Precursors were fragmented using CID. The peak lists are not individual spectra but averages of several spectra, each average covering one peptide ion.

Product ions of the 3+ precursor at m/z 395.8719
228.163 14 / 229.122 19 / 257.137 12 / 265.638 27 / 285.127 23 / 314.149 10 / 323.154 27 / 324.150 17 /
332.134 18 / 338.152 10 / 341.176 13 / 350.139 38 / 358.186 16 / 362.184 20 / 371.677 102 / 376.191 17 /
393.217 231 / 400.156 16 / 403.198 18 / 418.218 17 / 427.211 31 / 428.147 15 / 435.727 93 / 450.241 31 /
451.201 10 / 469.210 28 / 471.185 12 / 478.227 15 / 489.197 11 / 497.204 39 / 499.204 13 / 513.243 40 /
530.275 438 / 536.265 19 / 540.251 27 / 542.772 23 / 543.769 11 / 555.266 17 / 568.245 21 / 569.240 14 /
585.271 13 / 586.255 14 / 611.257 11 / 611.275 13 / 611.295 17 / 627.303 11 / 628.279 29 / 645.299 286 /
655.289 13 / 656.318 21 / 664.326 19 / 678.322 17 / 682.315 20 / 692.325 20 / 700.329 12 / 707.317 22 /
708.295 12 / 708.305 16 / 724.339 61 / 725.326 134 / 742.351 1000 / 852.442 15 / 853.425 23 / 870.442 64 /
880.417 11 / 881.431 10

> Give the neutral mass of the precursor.
A neutral mass of 1184.594 Da follows from (m/z − 1.00728) × 3.

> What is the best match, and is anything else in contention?
TDVKPDHFAR - 0.99

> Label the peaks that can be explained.
int VK = 228.163, y2-NH3 = 229.122, int HF-CO = 257.137, y4^2 = 265.638, int HF = 285.127, y5-H2O^2 = 314.149, y5^2 = 323.154, int KPD = 341.176, int PDH = 350.139, y9^3 = 362.184, y6^2 = 371.677, y3-NH3 = 376.191, y3 = 393.217, int DHF = 400.156, b4-NH3 = 427.211, y7^2 = 435.727, int DHFA = 471.185, int KPDH = 478.227, int PDHF = 497.204, y4-NH3 = 513.243, y4 = 530.275, y9^2 = 542.772, int PDHFA = 568.245, int PDHFA iso1 = 569.240, y5-NH3 = 628.279, y5 = 645.299, b6 = 656.318, y6-H2O = 724.339, y6-NH3 = 725.326, y6 = 742.351, y7-H2O = 852.442, y7-NH3 = 853.425, y7 = 870.442